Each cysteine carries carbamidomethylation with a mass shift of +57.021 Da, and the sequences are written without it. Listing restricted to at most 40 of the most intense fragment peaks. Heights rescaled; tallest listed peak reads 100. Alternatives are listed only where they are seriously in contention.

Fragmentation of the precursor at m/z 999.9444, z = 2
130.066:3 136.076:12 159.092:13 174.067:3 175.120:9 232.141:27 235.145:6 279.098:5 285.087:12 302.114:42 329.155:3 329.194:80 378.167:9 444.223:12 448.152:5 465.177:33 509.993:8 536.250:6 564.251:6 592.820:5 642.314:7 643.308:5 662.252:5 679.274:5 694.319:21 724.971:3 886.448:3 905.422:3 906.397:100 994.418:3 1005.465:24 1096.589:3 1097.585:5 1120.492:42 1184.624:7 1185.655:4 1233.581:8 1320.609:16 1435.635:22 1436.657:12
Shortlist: {"WDYVDSIDVPDSYN[Deamidated]GPR": 0.99}
Mods: deamidation on N14
Calculated monoisotopic mass: 1997.8643 Da
Mass error: +5.0 ppm
Neutral mass: 1997.874 Da
Stretches of unproven order: W1-D2, P10-D11, S12-Y13, G15-P16
Fragment matches:
  175.120 y1
  329.194 y3
  444.223 y4
  694.319 y6
  906.397 y8
  1005.465 y9
  1120.492 y10
  1233.581 y11
  1320.609 y12
  1435.635 y13
  302.114 b2
  465.177 b3
  564.251 b4
  679.274 b5
  994.418 b8
  536.250 a4
  279.098 DY internal
  378.167 DYV internal
  136.076 immonium Y
  159.092 immonium W

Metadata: In terms of species, the sample is from Homo sapiens. The protease here was trypsin. MS2 fragmentation method: HCD.